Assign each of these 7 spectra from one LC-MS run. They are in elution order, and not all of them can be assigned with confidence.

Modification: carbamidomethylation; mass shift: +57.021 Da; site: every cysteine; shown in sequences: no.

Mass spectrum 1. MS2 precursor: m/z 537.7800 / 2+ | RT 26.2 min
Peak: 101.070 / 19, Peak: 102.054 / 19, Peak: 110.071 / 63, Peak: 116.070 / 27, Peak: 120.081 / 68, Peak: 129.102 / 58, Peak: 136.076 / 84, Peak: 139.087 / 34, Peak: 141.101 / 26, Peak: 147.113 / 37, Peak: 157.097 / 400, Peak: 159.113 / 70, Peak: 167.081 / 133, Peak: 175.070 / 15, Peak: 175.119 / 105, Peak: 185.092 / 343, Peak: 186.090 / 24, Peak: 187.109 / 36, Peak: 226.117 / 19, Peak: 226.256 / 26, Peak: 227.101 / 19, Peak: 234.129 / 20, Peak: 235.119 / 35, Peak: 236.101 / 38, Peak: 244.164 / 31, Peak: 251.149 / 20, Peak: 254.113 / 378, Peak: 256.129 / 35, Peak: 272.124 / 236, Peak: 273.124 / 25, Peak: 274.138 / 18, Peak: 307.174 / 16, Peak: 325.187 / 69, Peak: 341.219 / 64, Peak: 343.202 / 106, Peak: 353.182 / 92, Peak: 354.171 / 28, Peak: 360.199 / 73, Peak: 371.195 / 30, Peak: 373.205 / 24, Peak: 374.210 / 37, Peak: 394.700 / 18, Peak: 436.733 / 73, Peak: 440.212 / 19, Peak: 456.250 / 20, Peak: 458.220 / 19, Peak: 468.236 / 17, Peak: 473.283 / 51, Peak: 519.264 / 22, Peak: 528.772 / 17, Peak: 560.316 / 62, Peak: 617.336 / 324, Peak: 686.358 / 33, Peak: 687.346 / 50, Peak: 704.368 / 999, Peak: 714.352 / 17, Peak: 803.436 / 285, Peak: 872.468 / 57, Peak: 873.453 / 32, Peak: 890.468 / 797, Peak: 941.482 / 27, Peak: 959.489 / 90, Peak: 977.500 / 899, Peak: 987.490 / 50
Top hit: PSSVSGSLGQR
Probability correct: 99%
Residues whose order the peaks leave open: G9-Q10
Peak labels:
| m/z | ion |
|---|---|
| 101.070 | imm. Q |
| 157.097 | a2+ |
| 159.113 | int. SV-CO |
| 167.081 | b2-H2O+ |
| 175.070 | int. SS |
| 175.119 | y1+ |
| 185.092 | b2+ |
| 187.109 | int. SV |
| 254.113 | b3-H2O+ |
| 256.129 | int. SSV-H2O |
| 272.124 | b3+ |
| 274.138 | int. SSV |
| 353.182 | b4-H2O+ |
| 360.199 | y3+ |
| 371.195 | b4+ |
| 436.733 | y9-H2O++ |
| 440.212 | b5-H2O+ |
| 458.220 | b5+ |
| 473.283 | y4+ |
| 528.772 | prec-H2O++ |
| 560.316 | y5+ |
| 617.336 | y6+ |
| 686.358 | y7-H2O+ |
| 687.346 | y7-NH3+ |
| 704.368 | y7+ |
| 803.436 | y8+ |
| 890.468 | y9+ |
| 959.489 | y10-H2O+ |
| 977.500 | y10+ |

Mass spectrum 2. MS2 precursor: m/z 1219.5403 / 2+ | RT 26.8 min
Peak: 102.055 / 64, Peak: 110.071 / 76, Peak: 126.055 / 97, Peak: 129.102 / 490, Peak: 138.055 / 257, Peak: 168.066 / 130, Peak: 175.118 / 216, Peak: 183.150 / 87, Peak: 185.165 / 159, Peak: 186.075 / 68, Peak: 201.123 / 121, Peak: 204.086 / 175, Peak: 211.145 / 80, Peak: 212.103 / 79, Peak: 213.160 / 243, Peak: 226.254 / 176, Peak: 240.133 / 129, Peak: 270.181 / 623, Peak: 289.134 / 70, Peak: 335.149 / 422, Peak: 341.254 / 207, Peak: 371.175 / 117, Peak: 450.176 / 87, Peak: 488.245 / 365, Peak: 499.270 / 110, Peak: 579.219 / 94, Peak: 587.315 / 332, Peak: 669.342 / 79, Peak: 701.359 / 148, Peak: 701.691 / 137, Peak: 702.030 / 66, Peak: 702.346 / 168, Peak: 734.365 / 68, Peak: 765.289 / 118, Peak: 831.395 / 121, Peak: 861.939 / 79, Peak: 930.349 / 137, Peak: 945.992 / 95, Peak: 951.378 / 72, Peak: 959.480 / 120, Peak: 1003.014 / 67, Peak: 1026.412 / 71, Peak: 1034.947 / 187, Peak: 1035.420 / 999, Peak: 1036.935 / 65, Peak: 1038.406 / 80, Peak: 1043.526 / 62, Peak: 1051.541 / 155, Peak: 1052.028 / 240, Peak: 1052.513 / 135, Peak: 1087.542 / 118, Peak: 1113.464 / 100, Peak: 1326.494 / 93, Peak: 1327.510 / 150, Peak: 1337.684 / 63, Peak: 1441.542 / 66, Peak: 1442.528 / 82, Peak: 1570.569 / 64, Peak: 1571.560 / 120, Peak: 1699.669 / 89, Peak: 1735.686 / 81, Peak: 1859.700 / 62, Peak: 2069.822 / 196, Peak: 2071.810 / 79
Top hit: VLGVPLCKEDCQ[Deamidated]SWWEDCR
Probability correct: 90%
Residues whose order the peaks leave open: V1-L2, P5-L6, D10-Q12
Peak labels:
| m/z | ion |
|---|---|
| 102.055 | imm. E |
| 175.118 | y1+ |
| 183.150 | int. PL-CO |
| 185.165 | a2+ |
| 211.145 | int. PL |
| 213.160 | b2+ |
| 270.181 | b3+ |
| 289.134 | int. CK |
| 335.149 | y2+ |
| 371.175 | int. PLC |
| 450.176 | y3+ |
| 499.270 | int. PLCK |
| 579.219 | y4+ |
| 765.289 | y5+ |
| 930.349 | y13++ |
| 951.378 | y6+ |
| 1026.412 | y15-H2O++ |
| 1035.420 | y15++ |
| 1038.406 | y7+ |
| 1113.464 | y17++ |
| 1442.528 | y10+ |
| 1571.560 | y11+ |
| 1699.669 | y12+ |
| 1859.700 | y13+ |
| 2069.822 | y15+ |

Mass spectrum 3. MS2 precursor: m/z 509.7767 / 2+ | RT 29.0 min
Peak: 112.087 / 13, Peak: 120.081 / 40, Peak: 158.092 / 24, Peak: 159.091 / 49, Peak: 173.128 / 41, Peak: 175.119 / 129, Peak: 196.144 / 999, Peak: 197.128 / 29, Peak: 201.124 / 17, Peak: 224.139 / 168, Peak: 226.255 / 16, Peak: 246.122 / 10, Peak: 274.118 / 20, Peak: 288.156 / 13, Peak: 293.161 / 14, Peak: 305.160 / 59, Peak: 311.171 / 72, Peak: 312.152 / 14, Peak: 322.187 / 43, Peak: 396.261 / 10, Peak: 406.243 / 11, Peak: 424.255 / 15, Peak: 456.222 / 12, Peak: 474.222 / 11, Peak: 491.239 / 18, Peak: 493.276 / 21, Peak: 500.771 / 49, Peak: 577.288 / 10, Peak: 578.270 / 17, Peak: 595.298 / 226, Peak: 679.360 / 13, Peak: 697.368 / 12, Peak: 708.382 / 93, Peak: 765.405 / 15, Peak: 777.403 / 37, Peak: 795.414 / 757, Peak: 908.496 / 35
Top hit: no confident match

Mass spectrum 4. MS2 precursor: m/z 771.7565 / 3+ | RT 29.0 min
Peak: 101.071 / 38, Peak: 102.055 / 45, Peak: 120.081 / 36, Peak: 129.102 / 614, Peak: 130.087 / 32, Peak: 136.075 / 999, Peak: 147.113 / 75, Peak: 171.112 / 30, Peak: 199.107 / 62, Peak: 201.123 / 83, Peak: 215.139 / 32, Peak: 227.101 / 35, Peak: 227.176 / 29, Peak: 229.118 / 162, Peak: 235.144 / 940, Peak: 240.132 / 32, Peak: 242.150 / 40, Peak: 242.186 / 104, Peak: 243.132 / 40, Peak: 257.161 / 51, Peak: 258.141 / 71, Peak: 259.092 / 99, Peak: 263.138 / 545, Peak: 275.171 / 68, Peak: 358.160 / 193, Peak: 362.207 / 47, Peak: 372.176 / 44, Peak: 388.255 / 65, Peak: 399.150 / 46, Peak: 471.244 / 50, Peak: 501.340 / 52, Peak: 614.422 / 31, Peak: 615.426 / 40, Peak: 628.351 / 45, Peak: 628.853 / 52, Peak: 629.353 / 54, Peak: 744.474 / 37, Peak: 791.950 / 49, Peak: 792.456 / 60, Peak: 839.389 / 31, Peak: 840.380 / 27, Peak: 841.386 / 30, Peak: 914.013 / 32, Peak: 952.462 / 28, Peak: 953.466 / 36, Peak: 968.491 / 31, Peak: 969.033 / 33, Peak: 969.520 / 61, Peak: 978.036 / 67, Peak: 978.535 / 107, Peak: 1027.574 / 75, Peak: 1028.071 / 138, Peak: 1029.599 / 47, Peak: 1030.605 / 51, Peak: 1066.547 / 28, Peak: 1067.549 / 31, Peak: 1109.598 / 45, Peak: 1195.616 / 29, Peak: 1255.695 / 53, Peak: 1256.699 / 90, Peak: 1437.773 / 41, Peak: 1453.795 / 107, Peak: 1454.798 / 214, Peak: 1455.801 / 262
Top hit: VYVEELKPTPEGDLEILLQK
Probability correct: 90%
Residues whose order the peaks leave open: V1-Y2, E4-E15
Peak labels:
| m/z | ion |
|---|---|
| 101.071 | imm. Q |
| 102.055 | imm. E |
| 129.102 | y1-H2O+ |
| 130.087 | y1-NH3+ |
| 136.075 | imm. Y |
| 147.113 | y1+ |
| 171.112 | int. PT-CO |
| 199.107 | int. PT |
| 201.123 | int. VE-CO |
| 215.139 | int. EL-CO |
| 227.101 | int. PE |
| 227.176 | int. IL |
| 229.118 | int. VE |
| 235.144 | a2+ |
| 242.150 | int. LQ |
| 242.186 | int. LK |
| 243.132 | int. EL |
| 257.161 | y2-H2O+ |
| 258.141 | y2-NH3+ |
| 259.092 | int. EE |
| 263.138 | b2+ |
| 275.171 | y2+ |
| 358.160 | int. VEE |
| 362.207 | b3+ |
| 372.176 | int. EEL |
| 388.255 | y3+ |
| 399.150 | int. PEGD |
| 471.244 | int. VEEL |
| 501.340 | y4+ |
| 614.422 | y5+ |

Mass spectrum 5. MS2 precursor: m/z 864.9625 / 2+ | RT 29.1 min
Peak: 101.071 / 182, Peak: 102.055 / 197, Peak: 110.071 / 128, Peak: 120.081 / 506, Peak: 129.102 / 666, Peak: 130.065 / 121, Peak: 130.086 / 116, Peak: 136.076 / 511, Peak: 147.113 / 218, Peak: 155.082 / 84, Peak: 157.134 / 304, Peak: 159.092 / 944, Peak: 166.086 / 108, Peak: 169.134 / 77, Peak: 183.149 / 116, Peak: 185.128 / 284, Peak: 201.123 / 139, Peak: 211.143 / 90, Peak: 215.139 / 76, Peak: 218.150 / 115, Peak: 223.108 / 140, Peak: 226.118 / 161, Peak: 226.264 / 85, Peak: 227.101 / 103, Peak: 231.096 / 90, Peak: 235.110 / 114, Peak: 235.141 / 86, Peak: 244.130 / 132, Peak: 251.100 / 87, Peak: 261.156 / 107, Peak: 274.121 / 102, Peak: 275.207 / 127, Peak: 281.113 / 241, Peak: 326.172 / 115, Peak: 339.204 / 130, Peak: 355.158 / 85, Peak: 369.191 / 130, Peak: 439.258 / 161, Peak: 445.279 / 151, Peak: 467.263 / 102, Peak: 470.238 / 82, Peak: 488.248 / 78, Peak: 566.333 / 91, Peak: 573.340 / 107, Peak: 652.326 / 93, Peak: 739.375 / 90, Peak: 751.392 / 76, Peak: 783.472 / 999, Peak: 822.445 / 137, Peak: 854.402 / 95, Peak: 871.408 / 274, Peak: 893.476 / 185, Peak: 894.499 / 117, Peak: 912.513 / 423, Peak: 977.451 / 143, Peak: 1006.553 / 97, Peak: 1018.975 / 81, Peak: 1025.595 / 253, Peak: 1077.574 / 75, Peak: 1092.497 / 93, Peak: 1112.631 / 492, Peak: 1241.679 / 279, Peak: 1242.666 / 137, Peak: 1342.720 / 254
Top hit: LSWTESLEPLQGAVAK
Probability correct: 99%
Residues whose order the peaks leave open: L1-S2, P9-L10, G12-V14
Peak labels:
| m/z | ion |
|---|---|
| 101.071 | imm. Q |
| 102.055 | imm. E |
| 129.102 | y1-H2O+ |
| 130.086 | y1-NH3+ |
| 147.113 | y1+ |
| 159.092 | imm. W |
| 183.149 | int. PL-CO |
| 201.123 | b2+ |
| 211.143 | int. PL |
| 218.150 | y2+ |
| 227.101 | int. EP |
| 231.096 | int. TE |
| 274.121 | int. SW |
| 339.204 | int. PLQ |
| 369.191 | b3-H2O+ |
| 445.279 | y5+ |
| 467.263 | int. PLQGA |
| 470.238 | b4-H2O+ |
| 488.248 | b4+ |
| 566.333 | int. PLQGAV |
| 573.340 | y6+ |
| 783.472 | y8+ |
| 894.499 | y9-H2O+ |
| 912.513 | y9+ |
| 1025.595 | y10+ |
| 1112.631 | y11+ |
| 1241.679 | y12+ |
| 1342.720 | y13+ |

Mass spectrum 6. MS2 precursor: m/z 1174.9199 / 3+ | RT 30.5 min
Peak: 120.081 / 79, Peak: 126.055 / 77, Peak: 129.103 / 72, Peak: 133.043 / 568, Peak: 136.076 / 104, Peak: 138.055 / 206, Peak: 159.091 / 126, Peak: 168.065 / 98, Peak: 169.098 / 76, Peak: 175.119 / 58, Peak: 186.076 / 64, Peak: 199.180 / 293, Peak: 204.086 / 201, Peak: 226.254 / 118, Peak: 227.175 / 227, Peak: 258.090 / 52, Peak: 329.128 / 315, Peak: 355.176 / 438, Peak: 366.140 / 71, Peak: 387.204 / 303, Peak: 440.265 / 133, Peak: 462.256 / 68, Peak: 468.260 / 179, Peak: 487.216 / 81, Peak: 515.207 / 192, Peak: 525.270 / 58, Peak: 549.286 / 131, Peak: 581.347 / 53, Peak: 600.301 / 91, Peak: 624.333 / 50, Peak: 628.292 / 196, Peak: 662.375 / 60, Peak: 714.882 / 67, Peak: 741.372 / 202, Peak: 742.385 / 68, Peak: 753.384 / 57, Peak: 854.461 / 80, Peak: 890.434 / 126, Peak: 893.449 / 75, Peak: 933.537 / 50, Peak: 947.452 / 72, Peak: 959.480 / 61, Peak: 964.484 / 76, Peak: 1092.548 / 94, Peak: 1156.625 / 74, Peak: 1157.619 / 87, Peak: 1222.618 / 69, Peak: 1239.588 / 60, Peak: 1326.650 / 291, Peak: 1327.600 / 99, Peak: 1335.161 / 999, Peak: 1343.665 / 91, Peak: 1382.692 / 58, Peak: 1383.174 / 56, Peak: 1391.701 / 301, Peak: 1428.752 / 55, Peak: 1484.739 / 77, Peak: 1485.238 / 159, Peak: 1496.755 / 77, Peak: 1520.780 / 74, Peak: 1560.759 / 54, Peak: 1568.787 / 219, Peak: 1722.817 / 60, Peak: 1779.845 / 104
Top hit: IICPAWIPELNAVEHGPEGISFGAACALSSVEK
Probability correct: 99%
Residues whose order the peaks leave open: P4-A5, P8-H15, P17-E18, G19-I20, G23-A24, C26-A27, S30-K33
Peak labels:
| m/z | ion |
|---|---|
| 120.081 | imm. F |
| 129.103 | y1-H2O+ |
| 133.043 | imm. C(cam) |
| 159.091 | imm. W |
| 169.098 | int. PA |
| 199.180 | a2+ |
| 227.175 | b2+ |
| 258.090 | int. CP |
| 329.128 | int. CPA |
| 355.176 | int. PAW |
| 387.204 | b3+ |
| 462.256 | y4+ |
| 468.260 | int. PAWI |
| 515.207 | int. CPAW |
| 525.270 | int. PELNA |
| 549.286 | y5+ |
| 624.333 | int. PELNAV |
| 662.375 | y6+ |
| 741.372 | b6+ |
| 854.461 | b7+ |
| 890.434 | y18++ |
| 893.449 | y8+ |
| 947.452 | y9-NH3+ |
| 964.484 | y9+ |
| 1092.548 | y11+ |
| 1239.588 | y12+ |
| 1326.650 | y13+ |
| 1335.161 | y26++ |
| 1382.692 | y27-H2O++ |
| 1383.174 | y27-NH3++ |
| 1391.701 | y27++ |
| 1484.739 | y28++ |
| 1485.238 | y28++ iso1 |
| 1496.755 | y15+ |
| 1568.787 | y30++ |
| 1722.817 | y17+ |
| 1779.845 | y18+ |

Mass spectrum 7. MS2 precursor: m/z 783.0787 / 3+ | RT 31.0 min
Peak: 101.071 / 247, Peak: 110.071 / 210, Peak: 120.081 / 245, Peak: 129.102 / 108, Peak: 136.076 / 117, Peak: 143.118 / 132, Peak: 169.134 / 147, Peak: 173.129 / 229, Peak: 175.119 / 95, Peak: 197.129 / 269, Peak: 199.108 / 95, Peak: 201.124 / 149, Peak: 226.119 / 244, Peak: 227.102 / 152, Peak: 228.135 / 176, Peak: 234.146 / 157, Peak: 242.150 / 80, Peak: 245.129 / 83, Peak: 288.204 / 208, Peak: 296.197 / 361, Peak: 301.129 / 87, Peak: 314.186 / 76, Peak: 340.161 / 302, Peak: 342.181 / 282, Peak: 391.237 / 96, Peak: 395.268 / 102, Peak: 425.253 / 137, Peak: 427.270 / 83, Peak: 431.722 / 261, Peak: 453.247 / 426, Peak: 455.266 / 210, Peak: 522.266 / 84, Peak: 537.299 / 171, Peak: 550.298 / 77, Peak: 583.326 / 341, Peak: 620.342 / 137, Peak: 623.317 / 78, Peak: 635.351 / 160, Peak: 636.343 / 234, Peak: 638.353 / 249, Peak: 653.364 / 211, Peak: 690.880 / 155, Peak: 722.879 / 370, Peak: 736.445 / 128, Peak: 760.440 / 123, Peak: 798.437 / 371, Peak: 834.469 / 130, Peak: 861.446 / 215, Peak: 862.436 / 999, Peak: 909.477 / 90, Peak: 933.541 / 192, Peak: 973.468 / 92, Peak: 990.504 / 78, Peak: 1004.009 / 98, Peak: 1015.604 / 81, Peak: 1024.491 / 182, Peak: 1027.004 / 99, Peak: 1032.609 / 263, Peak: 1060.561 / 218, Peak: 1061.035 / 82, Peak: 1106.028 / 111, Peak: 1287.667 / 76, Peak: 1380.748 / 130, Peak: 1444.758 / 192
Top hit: INIDLQVLEPEPELVYGDLR, carrying a sodium ion in place of a proton (+21.982 Da) at an undetermined site
Probability correct: 30%
Peak labels:
| m/z | ion |
|---|---|
| 101.071 | imm. Q |
| 136.076 | imm. Y |
| 175.119 | y1+ |
| 228.135 | b2+ |
| 288.204 | y2+ |
| 623.317 | y5+ |
| 1004.009 | y17++ |
| 1060.561 | b9+ |
| 1287.667 | y11+ |

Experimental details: The digesting enzyme was trypsin. The spectra were recorded on Orbitrap Exploris 480.